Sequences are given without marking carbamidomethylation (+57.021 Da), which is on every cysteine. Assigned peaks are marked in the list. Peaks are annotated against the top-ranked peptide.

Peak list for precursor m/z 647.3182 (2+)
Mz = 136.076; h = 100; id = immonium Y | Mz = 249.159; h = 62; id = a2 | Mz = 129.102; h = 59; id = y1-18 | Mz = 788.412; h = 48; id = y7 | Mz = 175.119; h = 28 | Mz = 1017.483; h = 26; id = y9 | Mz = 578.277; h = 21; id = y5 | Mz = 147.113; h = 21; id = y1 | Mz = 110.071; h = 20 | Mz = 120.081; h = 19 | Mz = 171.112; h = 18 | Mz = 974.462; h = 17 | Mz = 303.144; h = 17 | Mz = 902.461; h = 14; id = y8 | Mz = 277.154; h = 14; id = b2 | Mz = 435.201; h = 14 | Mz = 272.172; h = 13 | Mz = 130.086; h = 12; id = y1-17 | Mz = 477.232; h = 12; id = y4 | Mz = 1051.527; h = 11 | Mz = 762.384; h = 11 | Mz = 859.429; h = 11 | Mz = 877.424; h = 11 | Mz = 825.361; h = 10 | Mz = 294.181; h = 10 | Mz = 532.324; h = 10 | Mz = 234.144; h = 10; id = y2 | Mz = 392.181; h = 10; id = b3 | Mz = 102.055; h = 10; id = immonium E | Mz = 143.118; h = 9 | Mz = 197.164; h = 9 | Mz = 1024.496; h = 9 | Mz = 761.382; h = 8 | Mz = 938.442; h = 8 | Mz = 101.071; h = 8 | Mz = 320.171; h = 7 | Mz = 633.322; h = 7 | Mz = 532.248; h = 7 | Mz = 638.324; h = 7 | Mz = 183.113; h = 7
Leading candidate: LYDNPLTNESK
Conf.: 99%
Mods: none
Molecular formula: C56H88N14O21
Calculated monoisotopic mass: 1292.6248 Da
Precursor error: -2.3 ppm
Intensity explained: 58%
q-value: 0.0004
Species: Homo sapiens
Neutral mass: 1292.622 Da
Order not shown by the fragments: L1-Y2, P5-L6, N8-E9

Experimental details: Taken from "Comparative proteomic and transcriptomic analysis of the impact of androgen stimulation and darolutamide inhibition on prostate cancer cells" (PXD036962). The biological source of the sample is Homo sapiens. Experimental condition: strain: VCaP; material: prostate cancer cell line. Protease used: trypsin. The instrument was Q Exactive Plus, and the fragmentation method was HCD.